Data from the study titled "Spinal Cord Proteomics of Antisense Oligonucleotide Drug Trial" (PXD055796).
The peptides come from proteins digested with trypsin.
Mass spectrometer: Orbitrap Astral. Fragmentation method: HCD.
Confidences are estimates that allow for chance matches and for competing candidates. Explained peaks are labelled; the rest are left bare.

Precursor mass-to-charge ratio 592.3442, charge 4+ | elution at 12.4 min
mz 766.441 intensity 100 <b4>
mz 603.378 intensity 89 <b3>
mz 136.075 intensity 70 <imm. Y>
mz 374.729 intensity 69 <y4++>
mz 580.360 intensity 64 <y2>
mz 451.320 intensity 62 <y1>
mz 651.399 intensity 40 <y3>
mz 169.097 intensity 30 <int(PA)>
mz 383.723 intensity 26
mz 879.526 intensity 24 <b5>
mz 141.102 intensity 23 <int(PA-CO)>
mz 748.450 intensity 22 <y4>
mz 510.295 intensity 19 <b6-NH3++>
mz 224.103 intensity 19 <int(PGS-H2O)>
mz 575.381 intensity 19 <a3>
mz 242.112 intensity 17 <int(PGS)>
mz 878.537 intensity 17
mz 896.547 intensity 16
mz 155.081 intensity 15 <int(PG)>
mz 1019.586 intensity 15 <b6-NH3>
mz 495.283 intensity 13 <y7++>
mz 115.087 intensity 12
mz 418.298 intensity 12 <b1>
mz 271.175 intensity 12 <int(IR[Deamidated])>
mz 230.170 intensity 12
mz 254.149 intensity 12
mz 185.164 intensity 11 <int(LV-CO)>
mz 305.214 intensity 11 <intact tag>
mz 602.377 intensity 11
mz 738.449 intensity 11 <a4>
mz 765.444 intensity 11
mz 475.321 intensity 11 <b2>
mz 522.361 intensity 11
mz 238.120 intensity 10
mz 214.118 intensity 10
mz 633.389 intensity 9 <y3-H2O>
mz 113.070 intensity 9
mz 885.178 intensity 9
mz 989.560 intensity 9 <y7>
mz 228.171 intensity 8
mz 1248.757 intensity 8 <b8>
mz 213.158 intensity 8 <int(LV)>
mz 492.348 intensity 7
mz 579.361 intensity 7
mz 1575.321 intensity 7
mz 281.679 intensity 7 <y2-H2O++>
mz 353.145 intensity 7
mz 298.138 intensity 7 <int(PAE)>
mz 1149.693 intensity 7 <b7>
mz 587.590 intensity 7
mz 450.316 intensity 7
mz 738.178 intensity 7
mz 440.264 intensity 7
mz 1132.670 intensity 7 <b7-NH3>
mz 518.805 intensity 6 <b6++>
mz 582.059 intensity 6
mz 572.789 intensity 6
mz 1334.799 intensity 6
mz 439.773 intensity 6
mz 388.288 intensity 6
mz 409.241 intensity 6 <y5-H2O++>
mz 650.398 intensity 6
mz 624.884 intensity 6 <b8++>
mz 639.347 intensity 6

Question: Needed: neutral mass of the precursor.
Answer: Take the m/z, subtract 1.00728, multiply what remains by 4, and you get 2365.348 Da.

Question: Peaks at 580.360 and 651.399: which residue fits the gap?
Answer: Peak-to-peak difference 71.039; matches alanine (A), residue mass 71.037.

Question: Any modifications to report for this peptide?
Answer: Yes, this peptide has a TMTpro tag on the N-terminus, citrullination on R6 and a TMTpro tag on K16.

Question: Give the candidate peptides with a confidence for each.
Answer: [TMTpro]-LGQYIR[Deamidated]LVEPGSPAEK[TMTpro] - 0.90

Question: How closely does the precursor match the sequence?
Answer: By calculation the m/z is 592.3448, which means an error of -1.1 ppm.

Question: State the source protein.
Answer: Na(+)/H(+) exchange regulatory cofactor NHE-RF1 (NHERF1, O14745), residues 35 to 50.